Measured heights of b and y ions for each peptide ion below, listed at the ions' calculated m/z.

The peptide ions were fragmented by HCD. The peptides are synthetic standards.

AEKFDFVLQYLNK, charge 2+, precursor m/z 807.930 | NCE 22
(707.890 100) y(11)^2
(1286.678 60) y(10)
(778.446 47) y(6)
(1139.609 47) y(9)
(261.156 33) y(2)
(837.414 33) b(7)
(591.277 32) b(5)
(476.250 31) b(4)
(537.303 30) y(4)
(665.362 30) y(5)
(1024.583 29) y(8)
(877.514 28) y(7)
(1078.557 21) b(9)
(1354.704 21) b(11)
(329.182 20) b(3)
(950.498 20) b(8)
(374.240 19) y(3)
(738.346 16) b(6)
(772.411 13) y(12)^2
(1241.620 12) b(10)
(147.113 10) y(1)
(1468.747 8) b(12)
(201.087 2) b(2)
(621.314 2) b(10)^2
(734.877 2) b(12)^2
(1414.773 2) y(11)

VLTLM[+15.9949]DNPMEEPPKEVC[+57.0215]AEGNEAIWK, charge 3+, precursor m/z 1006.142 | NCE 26
(864.425 100) y(15)^2
(213.160 83) b(2)
(314.207 69) b(3)
(1000.462 63) b(17)^2
(333.192 58) y(2)
(1295.567 45) y(22)^2
(1177.531 33) y(10)
(1107.514 31) y(19)^2
(1222.049 26) y(21)^2
(1402.632 23) y(24)^2
(427.292 22) b(4)
(1164.535 21) y(20)^2
(817.420 20) y(7)
(1727.842 20) y(15)
(946.463 18) y(8)
(920.447 17) b(16)^2
(147.113 16) y(1)
(1017.500 15) y(9)
(446.276 14) y(3)
(803.397 13) b(7)
(1630.789 13) y(14)
(517.313 12) y(4)
(1058.988 10) y(18)^2

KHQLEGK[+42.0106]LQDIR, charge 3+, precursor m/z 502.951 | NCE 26
(531.289 100) y(4)
(288.203 97) y(2)
(644.373 87) y(5)
(432.240 75) b(7)^2
(610.325 48) b(10)^2
(488.782 40) b(8)^2
(403.230 35) y(3)
(863.473 35) b(7)
(636.346 20) b(5)
(871.500 17) y(7)
(322.690 15) y(5)^2
(693.368 14) b(6)
(552.812 12) b(9)^2
(976.557 12) b(8)
(394.220 10) b(3)
(507.304 10) b(4)
(175.119 9) y(1)
(407.743 9) y(6)^2
(689.875 6) y(11)^2
(436.253 5) y(7)^2
(557.317 5) y(9)^2
(1000.542 5) y(8)
(266.161 4) b(2)
(621.346 4) y(10)^2
(318.677 3) b(5)^2

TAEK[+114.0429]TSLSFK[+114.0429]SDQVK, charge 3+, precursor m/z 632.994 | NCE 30
(576.299 100) y(5)
(818.437 63) y(6)
(173.092 61) b(2)
(1052.537 48) y(8)
(483.256 35) y(7)^2
(862.944 33) y(13)^2
(965.505 33) y(7)
(526.772 31) y(8)^2
(798.423 31) y(12)^2
(147.113 25) y(1)
(409.722 22) y(6)^2
(845.436 17) b(7)
(489.267 16) y(4)
(246.181 14) y(2)
(677.354 13) y(11)^2
(1353.701 13) y(11)
(374.240 12) y(3)
(544.273 12) b(4)
(898.463 12) y(14)^2
(1252.653 12) y(10)
(302.135 11) b(3)
(732.352 9) b(6)
(932.468 9) b(8)
(645.320 8) b(5)
(583.314 7) y(9)^2
(1165.621 7) y(9)
(626.830 5) y(10)^2
(1079.537 4) b(9)
(466.738 3) b(8)^2
(661.341 3) b(10)^2
(762.370 3) b(12)^2